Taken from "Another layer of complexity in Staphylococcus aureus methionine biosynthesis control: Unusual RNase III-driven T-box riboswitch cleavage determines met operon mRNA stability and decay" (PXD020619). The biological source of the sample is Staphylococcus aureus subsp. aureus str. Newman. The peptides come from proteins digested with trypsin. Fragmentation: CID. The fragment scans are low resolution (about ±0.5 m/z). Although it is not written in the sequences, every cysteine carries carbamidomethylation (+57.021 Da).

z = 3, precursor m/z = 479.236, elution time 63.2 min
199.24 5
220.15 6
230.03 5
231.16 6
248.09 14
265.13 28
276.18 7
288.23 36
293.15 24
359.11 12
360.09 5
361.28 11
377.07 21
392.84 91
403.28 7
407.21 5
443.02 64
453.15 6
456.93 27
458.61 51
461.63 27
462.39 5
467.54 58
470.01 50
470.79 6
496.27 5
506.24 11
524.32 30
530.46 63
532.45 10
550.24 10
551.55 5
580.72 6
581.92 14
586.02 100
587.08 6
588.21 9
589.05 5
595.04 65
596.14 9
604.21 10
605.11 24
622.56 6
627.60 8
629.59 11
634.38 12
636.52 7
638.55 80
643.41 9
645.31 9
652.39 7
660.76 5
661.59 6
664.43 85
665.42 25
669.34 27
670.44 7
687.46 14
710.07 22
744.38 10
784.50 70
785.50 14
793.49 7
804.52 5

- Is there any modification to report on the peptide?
  No modifications to list.

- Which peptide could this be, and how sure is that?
  CSEFKPYYLTK [high]

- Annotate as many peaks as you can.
  m/z 220.15: a2
m/z 248.09: y2 or b2
m/z 359.11: b3-H2O
m/z 361.28: y3
m/z 377.07: b3
m/z 392.84: y6²⁺
m/z 456.93: y7²⁺ or b7²⁺
m/z 506.24: b4-H2O or y4-H2O
m/z 524.32: y4 or b4
m/z 530.46: y8²⁺
m/z 586.02: b9-H2O²⁺ or y9-H2O²⁺
m/z 595.04: y9²⁺ or b9²⁺
m/z 638.55: y10²⁺
m/z 645.31: b10²⁺
m/z 652.39: b5
m/z 687.46: y5
m/z 784.50: y6
m/z 785.50: y6 13C

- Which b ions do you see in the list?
  b3, b5 and b10.